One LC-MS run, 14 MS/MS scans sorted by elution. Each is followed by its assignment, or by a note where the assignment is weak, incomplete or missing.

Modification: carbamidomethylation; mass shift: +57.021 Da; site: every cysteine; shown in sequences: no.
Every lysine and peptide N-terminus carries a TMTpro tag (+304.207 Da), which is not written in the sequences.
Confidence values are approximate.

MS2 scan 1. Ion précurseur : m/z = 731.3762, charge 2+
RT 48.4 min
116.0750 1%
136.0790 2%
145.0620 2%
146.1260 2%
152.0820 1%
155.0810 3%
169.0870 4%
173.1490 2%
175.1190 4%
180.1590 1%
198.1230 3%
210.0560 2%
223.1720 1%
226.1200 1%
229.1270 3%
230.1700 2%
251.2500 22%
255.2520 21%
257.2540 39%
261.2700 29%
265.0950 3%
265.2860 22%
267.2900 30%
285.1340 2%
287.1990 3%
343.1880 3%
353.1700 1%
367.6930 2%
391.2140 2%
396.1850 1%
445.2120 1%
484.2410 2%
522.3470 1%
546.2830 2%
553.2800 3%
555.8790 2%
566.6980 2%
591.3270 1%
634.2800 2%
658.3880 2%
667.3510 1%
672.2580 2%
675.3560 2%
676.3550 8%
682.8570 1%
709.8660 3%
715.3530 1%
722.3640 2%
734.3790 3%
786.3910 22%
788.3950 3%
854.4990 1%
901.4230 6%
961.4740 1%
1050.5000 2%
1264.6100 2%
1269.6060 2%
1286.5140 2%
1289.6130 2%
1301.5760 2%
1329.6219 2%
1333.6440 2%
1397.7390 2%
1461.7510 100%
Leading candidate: AANDGPMPQTR (confidence 50%)
Peak assignments: 175.1190 = y1; 676.3550 = b4; 722.3640 = prec-H2O(2+); 786.3910 = y7; 901.4230 = y8; 961.4740 = b7; 1269.6060 = b10-H2O; 1461.7510 = prec

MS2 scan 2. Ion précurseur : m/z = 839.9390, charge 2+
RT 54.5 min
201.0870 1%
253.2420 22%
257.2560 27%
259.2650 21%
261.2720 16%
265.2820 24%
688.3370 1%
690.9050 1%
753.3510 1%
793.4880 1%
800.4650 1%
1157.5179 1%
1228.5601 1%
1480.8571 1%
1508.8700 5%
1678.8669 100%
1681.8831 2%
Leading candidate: SAECQNYAK (confidence 65%)
Peak assignments: 1157.5179 = b7; 1228.5601 = b8; 1678.8669 = prec

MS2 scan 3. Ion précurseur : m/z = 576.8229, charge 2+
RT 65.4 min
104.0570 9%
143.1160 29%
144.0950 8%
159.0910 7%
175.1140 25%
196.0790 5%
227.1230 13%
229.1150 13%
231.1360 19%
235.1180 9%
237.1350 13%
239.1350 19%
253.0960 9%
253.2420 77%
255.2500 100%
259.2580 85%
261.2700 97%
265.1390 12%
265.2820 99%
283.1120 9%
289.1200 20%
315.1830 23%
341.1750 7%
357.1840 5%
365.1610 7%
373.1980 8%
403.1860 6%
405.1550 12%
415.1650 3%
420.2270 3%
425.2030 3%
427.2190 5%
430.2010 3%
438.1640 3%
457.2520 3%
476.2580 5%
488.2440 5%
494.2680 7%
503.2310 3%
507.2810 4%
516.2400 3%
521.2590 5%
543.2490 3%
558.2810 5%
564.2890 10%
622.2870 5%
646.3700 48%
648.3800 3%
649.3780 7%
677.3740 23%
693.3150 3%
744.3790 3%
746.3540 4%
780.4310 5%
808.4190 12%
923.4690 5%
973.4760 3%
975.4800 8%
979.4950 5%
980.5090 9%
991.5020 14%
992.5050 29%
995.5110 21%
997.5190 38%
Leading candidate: SDGIMVAR (confidence 40%)
Peak assignments: 476.2580 = y4; 507.2810 = b2; 564.2890 = b3; 646.3700 = y6; 649.3780 = a4; 677.3740 = b4; 744.3790 = y7-NH3; 808.4190 = b5

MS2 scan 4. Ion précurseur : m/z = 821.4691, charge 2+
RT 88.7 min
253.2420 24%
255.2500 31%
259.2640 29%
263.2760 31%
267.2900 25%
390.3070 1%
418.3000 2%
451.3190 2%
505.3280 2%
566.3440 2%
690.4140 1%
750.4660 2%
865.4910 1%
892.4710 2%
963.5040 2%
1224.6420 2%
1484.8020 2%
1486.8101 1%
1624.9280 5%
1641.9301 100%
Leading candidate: ISNASDALDK (confidence 90%)
Residues the ladder does not order: N3-A4
Peak assignments: 390.3070 = a1; 418.3000 = b1; 451.3190 = y1; 505.3280 = b2; 566.3440 = y2; 690.4140 = b4; 750.4660 = y4; 865.4910 = y5; 892.4710 = b6; 963.5040 = b7; 1224.6420 = y9; 1641.9301 = prec

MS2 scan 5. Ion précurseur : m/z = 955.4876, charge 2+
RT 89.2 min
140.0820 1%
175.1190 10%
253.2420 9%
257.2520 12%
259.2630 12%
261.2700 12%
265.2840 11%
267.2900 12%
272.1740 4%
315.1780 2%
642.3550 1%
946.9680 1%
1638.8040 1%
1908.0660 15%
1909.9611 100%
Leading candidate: VNMSGVSSSN[Deamidated]GVVDPR (confidence 45%)
Peak assignments: 175.1190 = y1; 272.1740 = y2; 642.3550 = y6; 946.9680 = prec-NH3(2+); 1638.8040 = b14; 1909.9611 = prec

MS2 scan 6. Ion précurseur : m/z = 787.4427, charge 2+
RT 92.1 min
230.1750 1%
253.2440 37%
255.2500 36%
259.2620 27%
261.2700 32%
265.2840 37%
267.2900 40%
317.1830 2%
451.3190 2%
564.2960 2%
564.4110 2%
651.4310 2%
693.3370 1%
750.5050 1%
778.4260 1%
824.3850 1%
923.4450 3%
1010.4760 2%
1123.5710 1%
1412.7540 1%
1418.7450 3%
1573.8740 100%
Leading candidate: SGDEMVSLK (confidence 90%)
Residues the ladder does not order: S1-D3
Peak assignments: 451.3190 = y1; 564.2960 = b3; 564.4110 = y2; 651.4310 = y3; 693.3370 = b4; 750.5050 = y4; 778.4260 = prec-H2O(2+); 824.3850 = b5; 923.4450 = b6; 1010.4760 = b7; 1123.5710 = b8; 1573.8740 = prec

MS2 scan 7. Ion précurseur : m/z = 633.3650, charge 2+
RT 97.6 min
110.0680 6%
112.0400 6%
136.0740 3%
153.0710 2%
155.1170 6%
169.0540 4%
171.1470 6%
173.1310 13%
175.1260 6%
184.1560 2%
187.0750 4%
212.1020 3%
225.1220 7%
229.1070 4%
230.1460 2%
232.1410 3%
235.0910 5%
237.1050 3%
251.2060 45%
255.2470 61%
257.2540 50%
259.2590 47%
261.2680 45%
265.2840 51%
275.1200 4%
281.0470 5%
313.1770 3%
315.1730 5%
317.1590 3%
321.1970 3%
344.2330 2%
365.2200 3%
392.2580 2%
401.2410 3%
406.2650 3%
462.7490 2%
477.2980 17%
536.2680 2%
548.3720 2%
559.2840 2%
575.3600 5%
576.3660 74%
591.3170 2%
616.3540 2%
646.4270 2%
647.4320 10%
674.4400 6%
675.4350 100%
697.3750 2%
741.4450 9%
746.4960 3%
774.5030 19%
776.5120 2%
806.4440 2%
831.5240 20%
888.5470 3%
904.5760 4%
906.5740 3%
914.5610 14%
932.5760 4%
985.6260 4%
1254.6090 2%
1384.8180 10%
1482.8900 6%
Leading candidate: TAVVVGTVTD (confidence 99%)
Residues the ladder does not order: T9-D10
Peak assignments: 235.0910 = y2; 406.2650 = b1; 477.2980 = b2; 548.3720 = a3; 576.3660 = b3; 675.4350 = b4; 774.5030 = b5; 831.5240 = b6; 904.5760 = a7; 914.5610 = b7-H2O; 932.5760 = b7

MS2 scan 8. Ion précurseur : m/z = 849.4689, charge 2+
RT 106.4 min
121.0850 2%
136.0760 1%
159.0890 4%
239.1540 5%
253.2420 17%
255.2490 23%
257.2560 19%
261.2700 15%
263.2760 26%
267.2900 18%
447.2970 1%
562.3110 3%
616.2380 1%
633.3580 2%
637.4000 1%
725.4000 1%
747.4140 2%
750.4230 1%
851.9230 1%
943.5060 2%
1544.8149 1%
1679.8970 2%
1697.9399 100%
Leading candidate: AADALGEEWK (confidence 75%)
Peak assignments: 159.0890 = imm. W; 447.2970 = b2; 562.3110 = b3; 633.3580 = b4; 637.4000 = y2; 1697.9399 = prec

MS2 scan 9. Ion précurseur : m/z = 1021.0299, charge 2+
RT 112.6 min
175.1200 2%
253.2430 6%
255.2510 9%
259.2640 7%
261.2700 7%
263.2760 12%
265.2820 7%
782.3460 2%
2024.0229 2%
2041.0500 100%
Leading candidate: LNTGDIIIDGGNSEYR (confidence 60%)
Peak assignments: 175.1200 = y1; 782.3460 = y7; 2041.0500 = prec

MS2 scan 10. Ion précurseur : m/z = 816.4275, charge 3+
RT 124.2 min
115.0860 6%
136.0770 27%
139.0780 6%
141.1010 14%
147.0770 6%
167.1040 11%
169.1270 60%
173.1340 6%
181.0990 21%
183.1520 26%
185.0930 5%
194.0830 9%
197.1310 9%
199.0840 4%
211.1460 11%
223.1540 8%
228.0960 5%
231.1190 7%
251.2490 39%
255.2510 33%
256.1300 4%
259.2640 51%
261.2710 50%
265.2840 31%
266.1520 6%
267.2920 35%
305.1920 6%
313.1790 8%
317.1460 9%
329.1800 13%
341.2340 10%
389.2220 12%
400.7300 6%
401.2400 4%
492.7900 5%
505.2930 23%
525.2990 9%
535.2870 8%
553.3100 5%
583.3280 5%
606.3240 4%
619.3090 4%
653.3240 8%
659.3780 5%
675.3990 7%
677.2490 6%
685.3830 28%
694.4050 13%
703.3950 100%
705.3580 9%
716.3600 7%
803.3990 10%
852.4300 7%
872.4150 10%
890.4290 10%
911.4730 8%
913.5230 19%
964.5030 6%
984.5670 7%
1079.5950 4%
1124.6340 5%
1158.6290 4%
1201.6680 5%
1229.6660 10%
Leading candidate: AEPTPLASSAPPASSLYSSPVN (confidence 90%)
Residues the ladder does not order: A1-E2, P3-T4, P5-L6, P11-S19, P20-N22
Peak assignments: 136.0770 = imm. Y; 256.1300 = internal SAP; 317.1460 = internal ASSA; 329.1800 = y3; 505.2930 = b2; 619.3090 = internal PASSLY; 675.3990 = a4; 685.3830 = b4-H2O; 703.3950 = b4; 913.5230 = b6; 984.5670 = b7; 1158.6290 = b9; 1201.6680 = a10; 1229.6660 = b10

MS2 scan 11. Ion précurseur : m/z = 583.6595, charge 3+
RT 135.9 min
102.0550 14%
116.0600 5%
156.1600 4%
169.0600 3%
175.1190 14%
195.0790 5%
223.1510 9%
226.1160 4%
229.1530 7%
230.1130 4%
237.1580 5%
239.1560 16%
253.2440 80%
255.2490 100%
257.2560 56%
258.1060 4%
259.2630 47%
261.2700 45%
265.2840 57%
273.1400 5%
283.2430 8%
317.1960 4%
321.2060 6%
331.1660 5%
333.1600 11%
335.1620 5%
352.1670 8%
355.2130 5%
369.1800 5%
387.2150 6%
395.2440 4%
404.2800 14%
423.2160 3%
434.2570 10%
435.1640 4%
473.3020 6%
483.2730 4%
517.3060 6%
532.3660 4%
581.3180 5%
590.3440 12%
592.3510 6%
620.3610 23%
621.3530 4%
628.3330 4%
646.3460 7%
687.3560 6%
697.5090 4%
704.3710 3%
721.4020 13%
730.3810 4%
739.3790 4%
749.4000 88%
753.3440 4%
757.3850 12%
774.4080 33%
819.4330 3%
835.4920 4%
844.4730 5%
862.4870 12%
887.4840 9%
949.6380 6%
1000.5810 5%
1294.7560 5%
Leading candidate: VSEELIQEITQR (confidence 99%)
Residues the ladder does not order: S2-E3, I9-Q11
Peak assignments: 102.0550 = imm. E; 175.1190 = y1; 404.2800 = b1; 473.3020 = b2-H2O; 517.3060 = y4; 592.3510 = a3; 620.3610 = b3; 628.3330 = y5-H2O; 646.3460 = y5; 721.4020 = a4; 749.4000 = b4; 757.3850 = y6-NH3; 774.4080 = y6; 844.4730 = b5-H2O; 862.4870 = b5; 887.4840 = y7; 1000.5810 = y8

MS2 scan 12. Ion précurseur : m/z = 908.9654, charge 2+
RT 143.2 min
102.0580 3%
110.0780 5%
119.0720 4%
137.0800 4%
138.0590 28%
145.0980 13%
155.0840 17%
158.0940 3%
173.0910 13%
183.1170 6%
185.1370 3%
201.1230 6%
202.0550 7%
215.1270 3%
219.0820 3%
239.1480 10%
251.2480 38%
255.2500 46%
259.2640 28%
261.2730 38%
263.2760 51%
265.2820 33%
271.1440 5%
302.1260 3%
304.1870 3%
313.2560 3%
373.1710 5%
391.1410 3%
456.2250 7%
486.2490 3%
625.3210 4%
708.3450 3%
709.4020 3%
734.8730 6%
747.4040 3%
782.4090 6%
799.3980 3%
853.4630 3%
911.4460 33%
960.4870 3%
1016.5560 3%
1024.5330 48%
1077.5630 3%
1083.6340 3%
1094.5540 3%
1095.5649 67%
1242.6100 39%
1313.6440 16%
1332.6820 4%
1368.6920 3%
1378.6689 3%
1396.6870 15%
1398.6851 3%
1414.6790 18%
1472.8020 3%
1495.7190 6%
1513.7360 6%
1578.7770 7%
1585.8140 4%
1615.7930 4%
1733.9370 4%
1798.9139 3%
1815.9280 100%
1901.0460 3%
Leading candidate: FSNEEIAM[Oxidation]ATVTAL (confidence 99%)
Residues the ladder does not order: F1-E4, T12-L14
Peak assignments: 304.1870 = y3; 782.4090 = b4; 911.4460 = b5; 1024.5330 = b6; 1077.5630 = b7-H2O; 1095.5649 = b7; 1242.6100 = b8; 1313.6440 = b9; 1396.6870 = b10-H2O; 1414.6790 = b10; 1513.7360 = b11

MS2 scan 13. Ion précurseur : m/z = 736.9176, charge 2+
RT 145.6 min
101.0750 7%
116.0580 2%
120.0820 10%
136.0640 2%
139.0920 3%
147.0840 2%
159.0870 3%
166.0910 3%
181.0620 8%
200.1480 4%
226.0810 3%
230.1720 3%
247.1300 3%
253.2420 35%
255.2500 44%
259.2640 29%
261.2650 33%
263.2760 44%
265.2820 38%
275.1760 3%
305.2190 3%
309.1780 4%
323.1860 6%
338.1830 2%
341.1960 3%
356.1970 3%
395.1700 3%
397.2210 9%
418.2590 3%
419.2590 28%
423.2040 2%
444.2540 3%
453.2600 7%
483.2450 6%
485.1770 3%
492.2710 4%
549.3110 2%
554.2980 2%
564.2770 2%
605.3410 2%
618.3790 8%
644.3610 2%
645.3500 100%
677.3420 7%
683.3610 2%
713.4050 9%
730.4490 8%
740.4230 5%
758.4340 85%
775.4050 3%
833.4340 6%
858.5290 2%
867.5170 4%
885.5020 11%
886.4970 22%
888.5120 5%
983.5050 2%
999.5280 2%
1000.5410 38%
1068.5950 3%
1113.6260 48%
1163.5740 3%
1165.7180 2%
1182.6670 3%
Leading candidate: NPELQNLLLD (confidence 99%)
Residues the ladder does not order: P2-E3, L9-D10
Peak assignments: 247.1300 = y2; 419.2590 = b1; 645.3500 = b3; 730.4490 = a4; 740.4230 = b4-H2O; 758.4340 = b4; 886.4970 = b5; 1000.5410 = b6; 1113.6260 = b7

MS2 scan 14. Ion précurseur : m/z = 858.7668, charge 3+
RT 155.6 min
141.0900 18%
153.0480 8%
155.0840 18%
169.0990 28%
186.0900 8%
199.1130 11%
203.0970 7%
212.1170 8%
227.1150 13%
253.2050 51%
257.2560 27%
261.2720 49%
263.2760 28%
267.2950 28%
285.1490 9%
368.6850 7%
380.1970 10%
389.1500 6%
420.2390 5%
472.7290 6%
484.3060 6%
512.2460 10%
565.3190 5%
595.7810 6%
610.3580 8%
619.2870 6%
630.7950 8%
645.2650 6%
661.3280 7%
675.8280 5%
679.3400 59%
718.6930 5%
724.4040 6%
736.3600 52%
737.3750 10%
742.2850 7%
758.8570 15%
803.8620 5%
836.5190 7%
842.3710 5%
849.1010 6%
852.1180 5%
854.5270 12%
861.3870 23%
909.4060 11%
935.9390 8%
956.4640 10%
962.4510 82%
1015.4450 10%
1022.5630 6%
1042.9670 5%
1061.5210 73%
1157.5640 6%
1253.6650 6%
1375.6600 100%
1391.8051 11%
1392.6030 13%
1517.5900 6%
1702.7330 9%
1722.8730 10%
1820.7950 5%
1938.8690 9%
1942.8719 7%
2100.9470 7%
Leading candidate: DCVGPEVENACANPAAGTVILL (confidence 90%)
Residues the ladder does not order: C2-V3, P5-E6, E8-A10, C11-N13, P14-L22
Peak assignments: 420.2390 = b1; 661.3280 = b3-H2O; 679.3400 = b3; 736.3600 = b4; 836.5190 = y9-H2O; 854.5270 = y9; 962.4510 = b6; 1061.5210 = b7; 1253.6650 = y13-NH3; 1375.6600 = b10; 1702.7330 = b13-H2O; 1942.8719 = b16-NH3; 2100.9470 = b18-NH3

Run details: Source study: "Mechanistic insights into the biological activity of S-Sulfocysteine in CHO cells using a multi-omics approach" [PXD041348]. Species: Cricetulus griseus. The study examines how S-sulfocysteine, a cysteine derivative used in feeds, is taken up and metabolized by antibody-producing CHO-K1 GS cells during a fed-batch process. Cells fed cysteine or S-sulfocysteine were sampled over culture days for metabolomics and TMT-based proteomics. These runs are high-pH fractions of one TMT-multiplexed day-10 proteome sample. Conditions of this sample: run type: fraction series; strain: CHO-K1 GS; material: cells; extract: tryptic peptides, high pH reversed-phase fraction; fraction: fraction 2. Proteins were proteolysed with trypsin. Which instrument? timsTOF Pro.